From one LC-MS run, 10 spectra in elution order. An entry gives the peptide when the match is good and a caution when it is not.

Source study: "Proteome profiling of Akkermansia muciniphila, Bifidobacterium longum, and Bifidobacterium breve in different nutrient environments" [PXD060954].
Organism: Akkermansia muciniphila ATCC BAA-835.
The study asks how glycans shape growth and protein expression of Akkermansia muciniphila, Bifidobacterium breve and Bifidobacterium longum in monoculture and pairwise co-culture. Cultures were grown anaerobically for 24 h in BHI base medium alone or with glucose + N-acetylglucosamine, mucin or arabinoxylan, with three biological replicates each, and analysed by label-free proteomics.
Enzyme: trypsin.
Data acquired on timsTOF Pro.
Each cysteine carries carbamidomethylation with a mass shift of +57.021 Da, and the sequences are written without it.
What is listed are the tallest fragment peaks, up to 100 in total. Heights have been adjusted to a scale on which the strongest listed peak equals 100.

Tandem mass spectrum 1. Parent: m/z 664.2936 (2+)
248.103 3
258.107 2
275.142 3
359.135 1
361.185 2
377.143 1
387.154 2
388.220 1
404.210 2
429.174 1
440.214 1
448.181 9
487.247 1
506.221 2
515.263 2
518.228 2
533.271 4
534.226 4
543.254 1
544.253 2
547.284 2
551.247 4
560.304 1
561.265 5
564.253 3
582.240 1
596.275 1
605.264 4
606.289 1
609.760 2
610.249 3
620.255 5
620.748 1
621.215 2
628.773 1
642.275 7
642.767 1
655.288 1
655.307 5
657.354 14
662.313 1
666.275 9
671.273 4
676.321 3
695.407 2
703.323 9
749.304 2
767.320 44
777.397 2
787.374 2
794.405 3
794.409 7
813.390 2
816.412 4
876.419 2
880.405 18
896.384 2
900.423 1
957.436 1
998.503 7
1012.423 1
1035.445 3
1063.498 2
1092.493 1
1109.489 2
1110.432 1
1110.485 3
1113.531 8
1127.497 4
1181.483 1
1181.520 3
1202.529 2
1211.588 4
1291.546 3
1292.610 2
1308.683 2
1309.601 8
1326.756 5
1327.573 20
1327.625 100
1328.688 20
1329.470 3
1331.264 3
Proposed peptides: no peptide assigned
Part of the spectrum fits: DVDGFHPENVAK [z=2] - b4 387.154, y5 560.304, y6 657.354, y9 998.503, b10 1110.485, y10 1113.531, b11 1181.520

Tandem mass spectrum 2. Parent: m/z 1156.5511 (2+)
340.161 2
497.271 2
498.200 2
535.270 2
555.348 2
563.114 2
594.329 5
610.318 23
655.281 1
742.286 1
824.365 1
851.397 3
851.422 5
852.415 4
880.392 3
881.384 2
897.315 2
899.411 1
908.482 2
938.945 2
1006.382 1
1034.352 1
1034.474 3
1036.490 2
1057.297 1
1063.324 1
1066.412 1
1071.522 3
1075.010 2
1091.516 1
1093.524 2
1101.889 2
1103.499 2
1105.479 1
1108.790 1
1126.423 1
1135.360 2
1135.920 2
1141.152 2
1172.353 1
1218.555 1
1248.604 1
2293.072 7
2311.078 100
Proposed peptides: unassigned

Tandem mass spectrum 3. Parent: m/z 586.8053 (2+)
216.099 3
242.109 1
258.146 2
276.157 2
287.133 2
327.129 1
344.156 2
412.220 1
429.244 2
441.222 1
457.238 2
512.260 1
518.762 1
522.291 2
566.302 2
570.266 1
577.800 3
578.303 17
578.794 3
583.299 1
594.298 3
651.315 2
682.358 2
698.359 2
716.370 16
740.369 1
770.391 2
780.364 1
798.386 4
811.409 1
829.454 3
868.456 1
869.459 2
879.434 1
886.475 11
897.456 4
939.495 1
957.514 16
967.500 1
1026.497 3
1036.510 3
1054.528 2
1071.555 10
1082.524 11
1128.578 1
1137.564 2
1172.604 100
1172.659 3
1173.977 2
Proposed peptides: unidentified

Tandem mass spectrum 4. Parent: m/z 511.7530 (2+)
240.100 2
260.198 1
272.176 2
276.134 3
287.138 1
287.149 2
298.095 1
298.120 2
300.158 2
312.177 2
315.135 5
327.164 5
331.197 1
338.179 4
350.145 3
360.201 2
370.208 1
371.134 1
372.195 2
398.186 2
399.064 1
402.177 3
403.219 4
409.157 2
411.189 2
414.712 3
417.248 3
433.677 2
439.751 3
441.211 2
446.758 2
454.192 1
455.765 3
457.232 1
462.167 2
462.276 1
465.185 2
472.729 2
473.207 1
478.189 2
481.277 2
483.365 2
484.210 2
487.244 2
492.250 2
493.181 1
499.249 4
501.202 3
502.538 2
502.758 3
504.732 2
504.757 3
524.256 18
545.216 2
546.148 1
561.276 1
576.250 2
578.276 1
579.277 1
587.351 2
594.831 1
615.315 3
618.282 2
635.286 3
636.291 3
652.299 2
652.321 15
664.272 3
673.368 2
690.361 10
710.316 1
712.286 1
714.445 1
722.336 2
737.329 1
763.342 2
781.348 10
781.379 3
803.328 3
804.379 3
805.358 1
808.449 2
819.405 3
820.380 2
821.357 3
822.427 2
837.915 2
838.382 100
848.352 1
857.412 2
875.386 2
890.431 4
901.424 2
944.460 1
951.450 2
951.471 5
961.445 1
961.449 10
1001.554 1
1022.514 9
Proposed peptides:
#1 AIGEQWYR (fairly high)
Molecular formula: C47H67N13O13
Error: -6.5 ppm
Bonds covered: 6 of 7
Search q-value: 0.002
Taxon: Akkermansia muciniphila
Marked peaks:
338.179 → y2
411.189 → y6-NH3^2+
499.249 → b5
502.758 → parent-H2O^2+
524.256 → y3
635.286 → y4-NH3
652.321 → y4
763.342 → y5-H2O
781.348 → y5
820.380 → y6-H2O
821.357 → y6-NH3
838.382 → y6
951.471 → y7

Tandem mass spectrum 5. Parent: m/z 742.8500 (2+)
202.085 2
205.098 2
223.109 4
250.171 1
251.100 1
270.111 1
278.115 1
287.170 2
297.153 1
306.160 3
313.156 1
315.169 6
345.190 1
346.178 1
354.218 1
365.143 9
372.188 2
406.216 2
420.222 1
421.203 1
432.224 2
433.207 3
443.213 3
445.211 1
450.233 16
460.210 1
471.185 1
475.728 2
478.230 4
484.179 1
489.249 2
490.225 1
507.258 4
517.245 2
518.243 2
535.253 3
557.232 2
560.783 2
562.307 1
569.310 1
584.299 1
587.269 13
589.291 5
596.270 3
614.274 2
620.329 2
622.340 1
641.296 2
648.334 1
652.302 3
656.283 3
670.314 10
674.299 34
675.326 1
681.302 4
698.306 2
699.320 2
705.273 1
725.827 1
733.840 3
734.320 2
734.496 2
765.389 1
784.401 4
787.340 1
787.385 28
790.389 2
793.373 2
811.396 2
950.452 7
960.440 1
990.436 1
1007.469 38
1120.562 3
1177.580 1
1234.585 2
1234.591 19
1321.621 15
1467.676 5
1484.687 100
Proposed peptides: none found

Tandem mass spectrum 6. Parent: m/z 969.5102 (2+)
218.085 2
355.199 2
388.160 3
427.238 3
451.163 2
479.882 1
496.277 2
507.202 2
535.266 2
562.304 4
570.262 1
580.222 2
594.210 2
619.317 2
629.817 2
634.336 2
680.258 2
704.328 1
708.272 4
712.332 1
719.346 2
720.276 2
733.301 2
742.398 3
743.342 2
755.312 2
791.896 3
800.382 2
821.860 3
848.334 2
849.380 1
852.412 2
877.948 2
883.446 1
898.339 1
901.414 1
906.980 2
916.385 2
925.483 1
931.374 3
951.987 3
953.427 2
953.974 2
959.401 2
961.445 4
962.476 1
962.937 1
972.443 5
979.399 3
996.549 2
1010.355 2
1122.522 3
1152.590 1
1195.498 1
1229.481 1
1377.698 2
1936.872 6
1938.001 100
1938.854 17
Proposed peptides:
#1 KLDPTQCVLPPGAGSLER (low)
Marked peaks:
619.317 → y12-H2O^2+
883.446 → y9
996.549 → y10
1152.590 → b10
1377.698 → b13
1938.001 → parent

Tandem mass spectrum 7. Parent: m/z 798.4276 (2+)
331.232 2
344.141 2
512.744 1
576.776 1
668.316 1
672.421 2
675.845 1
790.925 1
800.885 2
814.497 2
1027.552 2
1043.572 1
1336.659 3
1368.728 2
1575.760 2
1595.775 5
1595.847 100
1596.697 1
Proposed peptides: none found

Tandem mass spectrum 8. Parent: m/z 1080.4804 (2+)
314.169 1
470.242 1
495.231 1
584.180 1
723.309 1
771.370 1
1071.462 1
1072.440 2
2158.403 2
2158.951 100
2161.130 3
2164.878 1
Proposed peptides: no peptide assigned

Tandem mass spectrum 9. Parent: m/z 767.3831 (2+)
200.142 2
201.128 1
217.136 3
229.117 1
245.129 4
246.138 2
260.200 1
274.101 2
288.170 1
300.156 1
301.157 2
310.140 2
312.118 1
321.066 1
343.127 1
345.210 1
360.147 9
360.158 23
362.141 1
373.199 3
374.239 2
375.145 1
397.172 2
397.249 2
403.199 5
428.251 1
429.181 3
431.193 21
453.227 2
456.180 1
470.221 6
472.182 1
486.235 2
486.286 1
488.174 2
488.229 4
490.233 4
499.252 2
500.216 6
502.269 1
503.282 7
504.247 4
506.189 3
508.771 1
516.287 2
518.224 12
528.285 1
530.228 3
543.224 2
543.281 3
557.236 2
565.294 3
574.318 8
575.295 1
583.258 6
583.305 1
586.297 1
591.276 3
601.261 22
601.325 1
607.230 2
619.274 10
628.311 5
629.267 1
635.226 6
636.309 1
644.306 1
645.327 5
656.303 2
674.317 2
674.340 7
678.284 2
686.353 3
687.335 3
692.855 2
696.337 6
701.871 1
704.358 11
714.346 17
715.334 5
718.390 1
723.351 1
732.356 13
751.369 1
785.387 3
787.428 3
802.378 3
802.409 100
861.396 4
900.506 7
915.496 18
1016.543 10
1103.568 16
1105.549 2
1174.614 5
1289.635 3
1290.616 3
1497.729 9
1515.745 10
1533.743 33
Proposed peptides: none found

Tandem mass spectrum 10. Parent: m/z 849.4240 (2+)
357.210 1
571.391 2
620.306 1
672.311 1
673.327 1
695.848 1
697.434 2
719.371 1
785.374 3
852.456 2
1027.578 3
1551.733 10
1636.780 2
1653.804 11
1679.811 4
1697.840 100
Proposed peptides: unassigned